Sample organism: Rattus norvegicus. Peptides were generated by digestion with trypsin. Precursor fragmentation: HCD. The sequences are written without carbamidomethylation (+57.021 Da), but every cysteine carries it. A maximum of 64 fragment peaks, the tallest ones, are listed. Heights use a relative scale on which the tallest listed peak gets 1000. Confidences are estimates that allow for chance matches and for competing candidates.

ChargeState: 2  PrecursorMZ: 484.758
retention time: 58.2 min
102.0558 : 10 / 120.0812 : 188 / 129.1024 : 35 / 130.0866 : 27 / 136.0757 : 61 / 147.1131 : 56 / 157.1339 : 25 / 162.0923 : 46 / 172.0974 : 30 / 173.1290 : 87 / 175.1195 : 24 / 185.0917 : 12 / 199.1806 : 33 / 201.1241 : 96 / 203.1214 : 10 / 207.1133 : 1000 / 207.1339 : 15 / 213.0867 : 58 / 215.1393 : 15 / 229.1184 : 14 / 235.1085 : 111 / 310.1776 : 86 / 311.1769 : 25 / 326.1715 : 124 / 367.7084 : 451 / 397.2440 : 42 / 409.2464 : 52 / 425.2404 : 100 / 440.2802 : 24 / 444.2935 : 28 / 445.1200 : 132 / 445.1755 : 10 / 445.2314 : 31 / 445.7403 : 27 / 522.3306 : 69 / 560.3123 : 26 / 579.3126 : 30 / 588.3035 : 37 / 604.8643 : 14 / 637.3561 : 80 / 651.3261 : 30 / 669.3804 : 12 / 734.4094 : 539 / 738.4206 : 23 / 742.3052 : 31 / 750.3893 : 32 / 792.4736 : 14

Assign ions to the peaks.
147.1131 [y1+]; 310.1776 [y2+]; 409.2464 [y3+]; 522.3306 [y4+]; 637.3561 [y5+]; 734.4094 [y6+]; 367.7084 [y6++]; 235.1085 [b2+]; 129.1024 [y1-H2O+]; 130.0866 [y1-NH3+]; 207.1133 [a2+]; 185.0917 [int(PD-CO)]; 201.1241 [int(DI-CO)]; 213.0867 [int(PD)]; 229.1184 [int(DI)]; 326.1715 [int(PDI)]; 425.2404 [int(PDIV)]; 588.3035 [int(PDIVY)]; 120.0812 [immonium F]; 136.0757 [immonium Y]

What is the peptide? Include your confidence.
SFPDIVYK - 0.99

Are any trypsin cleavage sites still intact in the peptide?
No missed cleavages.